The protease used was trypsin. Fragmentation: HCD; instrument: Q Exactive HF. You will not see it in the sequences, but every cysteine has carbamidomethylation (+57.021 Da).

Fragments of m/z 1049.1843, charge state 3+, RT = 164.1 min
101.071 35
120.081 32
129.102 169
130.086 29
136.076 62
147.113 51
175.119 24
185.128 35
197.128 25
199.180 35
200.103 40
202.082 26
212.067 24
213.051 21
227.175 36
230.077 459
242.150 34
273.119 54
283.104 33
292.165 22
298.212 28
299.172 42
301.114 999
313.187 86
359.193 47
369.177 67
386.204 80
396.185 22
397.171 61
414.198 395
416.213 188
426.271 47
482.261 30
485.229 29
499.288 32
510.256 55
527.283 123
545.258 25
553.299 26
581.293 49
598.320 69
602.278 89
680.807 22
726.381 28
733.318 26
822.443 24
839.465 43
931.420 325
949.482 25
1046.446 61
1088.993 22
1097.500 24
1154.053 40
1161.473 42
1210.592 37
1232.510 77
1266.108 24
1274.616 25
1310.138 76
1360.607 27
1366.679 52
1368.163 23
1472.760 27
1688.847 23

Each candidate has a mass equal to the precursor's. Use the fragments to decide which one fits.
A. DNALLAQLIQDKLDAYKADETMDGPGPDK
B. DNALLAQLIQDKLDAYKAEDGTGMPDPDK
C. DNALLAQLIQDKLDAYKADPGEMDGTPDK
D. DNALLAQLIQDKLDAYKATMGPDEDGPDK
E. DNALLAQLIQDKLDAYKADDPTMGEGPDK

E
Ion types: b and y; matched: 21 for A, 19 for B, 20 for C, 20 for D and 25 for E.

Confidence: confident
Ion assignments:
147.113,y(1)
359.193,y(3)
416.213,y(4)
545.258,y(5)
602.278,y(6)
733.318,y(7)
931.420,y(9)
1046.446,y(10)
1161.473,y(11)
1232.510,y(12)
1360.607,y(13)
680.807,y(13)(2+)
1097.500,y(20)(2+)
1154.053,y(21)(2+)
1210.592,y(22)(2+)
1274.616,y(23)(2+)
1310.138,y(24)(2+)
1366.679,y(25)(2+)
230.077,b(2)
301.114,b(3)
414.198,b(4)
527.283,b(5)
598.320,b(6)
726.381,b(7)
839.465,b(8)
129.102,y(1)-H2O
130.086,y(1)-NH3
1088.993,y(20)-NH3(2+)
1266.108,y(23)-NH3(2+)
212.067,b(2)-H2O
213.051,b(2)-NH3
283.104,b(3)-H2O
396.185,b(4)-H2O
397.171,b(4)-NH3
510.256,b(5)-NH3
581.293,b(6)-NH3
822.443,b(8)-NH3
202.082,a(2)
273.119,a(3)
386.204,a(4)
499.288,a(5)
185.128,AL internal
199.180,LL-CO internal
200.103,AQ internal
227.175,LL internal
242.150,QL internal
292.165,YK internal
298.212,ALL internal
299.172,NAL internal
313.187,LAQ internal
426.271,LLAQ internal
101.071,imm. Q
136.076,imm. Y